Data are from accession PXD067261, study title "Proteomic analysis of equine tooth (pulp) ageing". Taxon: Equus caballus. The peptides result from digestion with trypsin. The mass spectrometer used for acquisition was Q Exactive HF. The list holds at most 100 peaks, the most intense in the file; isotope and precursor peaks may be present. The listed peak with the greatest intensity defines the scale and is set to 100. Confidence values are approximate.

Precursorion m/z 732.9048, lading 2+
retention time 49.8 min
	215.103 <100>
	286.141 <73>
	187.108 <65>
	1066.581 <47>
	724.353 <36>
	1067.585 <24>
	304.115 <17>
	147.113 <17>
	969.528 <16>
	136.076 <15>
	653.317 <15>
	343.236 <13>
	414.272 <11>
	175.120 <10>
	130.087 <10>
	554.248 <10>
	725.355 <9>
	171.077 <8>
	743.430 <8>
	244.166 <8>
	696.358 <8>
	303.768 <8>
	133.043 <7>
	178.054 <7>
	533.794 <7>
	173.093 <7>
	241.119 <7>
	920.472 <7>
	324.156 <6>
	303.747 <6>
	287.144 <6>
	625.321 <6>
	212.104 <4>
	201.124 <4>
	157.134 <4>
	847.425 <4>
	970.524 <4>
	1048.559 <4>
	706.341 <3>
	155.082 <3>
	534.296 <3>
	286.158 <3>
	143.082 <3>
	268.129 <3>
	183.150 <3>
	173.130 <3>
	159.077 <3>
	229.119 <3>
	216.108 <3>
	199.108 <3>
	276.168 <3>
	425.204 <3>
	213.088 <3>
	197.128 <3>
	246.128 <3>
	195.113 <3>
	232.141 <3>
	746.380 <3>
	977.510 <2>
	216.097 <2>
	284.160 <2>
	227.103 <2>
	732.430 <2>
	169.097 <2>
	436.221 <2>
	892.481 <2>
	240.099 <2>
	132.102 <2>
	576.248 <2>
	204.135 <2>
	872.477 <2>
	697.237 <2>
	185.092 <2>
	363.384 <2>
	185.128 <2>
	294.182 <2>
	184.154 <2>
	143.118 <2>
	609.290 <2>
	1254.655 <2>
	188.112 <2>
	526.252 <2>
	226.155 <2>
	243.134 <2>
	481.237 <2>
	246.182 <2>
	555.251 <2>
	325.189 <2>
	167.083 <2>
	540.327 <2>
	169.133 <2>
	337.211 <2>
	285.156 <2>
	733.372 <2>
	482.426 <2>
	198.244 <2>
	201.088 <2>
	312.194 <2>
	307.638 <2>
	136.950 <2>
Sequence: DVALPPETEVAPVK
Conf.: 0.99
Alternative assignments: -
PTMs: none
Molecular formula: C66H109N15O22
Source protein: Microtubule-associated protein (MAP4, A0A3Q2LJQ0)
Position in protein: 435-448
Taxon: Equus caballus
Observed mass: 1463.795 Da
Order not fixed by the main ion series: D1-V2, T8-V10
Identified fragments: y1 (147.113), y2 (246.182), y3 (343.236), y4 (414.272), y7 (743.430), y8 (872.477), y9 (969.528), y10 (1066.581), y10++ (533.794), b2 (215.103), b3 (286.141), y1-NH3 (130.087), b3-H2O (268.129), a2 (187.108), int(AL-CO) (157.134), int(AP) (169.097), int(PV-CO) (169.133), int(AL) (185.128), int(PP) (195.113), int(PV) (197.128), int(PE-CO) (199.108), int(EV-CO) (201.124), int(PE) (227.103), int(EV) (229.119), int(PPE) (324.156), int(PPET) (425.204), int(PPETE) (554.248), int(PPETEV) (653.317), a2 13C (188.112), b2 13C (216.108), b3 13C (287.144), y10++ 13C (534.296), int(PPETE) 13C (555.251), y9 13C (970.524), y10 13C (1067.585)